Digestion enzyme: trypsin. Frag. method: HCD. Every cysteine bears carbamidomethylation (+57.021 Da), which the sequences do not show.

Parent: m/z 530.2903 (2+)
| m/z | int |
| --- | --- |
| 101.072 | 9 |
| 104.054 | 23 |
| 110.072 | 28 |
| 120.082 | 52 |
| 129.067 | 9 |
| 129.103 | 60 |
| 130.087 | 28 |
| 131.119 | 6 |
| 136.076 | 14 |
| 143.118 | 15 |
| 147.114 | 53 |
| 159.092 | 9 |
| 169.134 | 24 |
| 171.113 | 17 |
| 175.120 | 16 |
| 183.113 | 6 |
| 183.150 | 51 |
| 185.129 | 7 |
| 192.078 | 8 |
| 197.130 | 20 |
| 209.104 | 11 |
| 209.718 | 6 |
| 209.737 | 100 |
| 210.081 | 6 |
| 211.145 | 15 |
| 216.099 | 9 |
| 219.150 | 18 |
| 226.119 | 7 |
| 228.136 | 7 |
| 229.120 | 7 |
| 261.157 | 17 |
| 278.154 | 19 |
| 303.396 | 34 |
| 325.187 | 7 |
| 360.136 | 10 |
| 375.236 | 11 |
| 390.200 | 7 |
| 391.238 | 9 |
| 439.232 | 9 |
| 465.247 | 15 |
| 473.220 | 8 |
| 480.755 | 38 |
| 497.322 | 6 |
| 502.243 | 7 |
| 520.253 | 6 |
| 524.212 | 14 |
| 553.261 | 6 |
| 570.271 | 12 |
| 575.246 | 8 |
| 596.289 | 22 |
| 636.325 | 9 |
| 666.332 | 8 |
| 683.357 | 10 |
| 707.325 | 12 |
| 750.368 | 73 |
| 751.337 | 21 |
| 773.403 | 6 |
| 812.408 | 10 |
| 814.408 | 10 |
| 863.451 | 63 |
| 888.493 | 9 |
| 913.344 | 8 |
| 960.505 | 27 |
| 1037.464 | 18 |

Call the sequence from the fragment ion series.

With a charge of 2+, the precursor at m/z 530.2903 amounts to 1058.566 Da as a neutral molecule.

y series | from C-terminus | start H2O + H+ (19.018):
y1 147.114: +128.096 = K
y2 278.154: +131.040 = M
y3 391.238: +113.084 = L/I
y5 636.325: +245.087 = possibly M + N
y6 750.368: +114.043 = N
y7 863.451: +113.083 = L/I
y8 960.505: +97.054 = P
The last y ion falls 99.07 short of MH+, which corresponds to V

These singly charged ions give only part of the sequence: VPLN{245.087}LMK. Mass does not tell L from I, so L stands for either.

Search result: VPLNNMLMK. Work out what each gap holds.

245.087 = NM (calculated 245.083)
Peptide mass: 1058.562 Da (calculated).

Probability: 99%
Explained peaks:
  147.11 y1
  278.15 y2
  391.24 y3
  636.33 y5
  750.37 y6
  863.45 y7
  960.51 y8
  480.76 y8^2
  197.13 b2
  129.10 y1-18
  130.09 y1-17
  169.13 a2
  325.19 int PLN
  360.14 int NNM
  439.23 int PLNN
  473.22 int LNNM
  570.27 int PLNNM
  683.36 int PLNNML
  104.05 imm M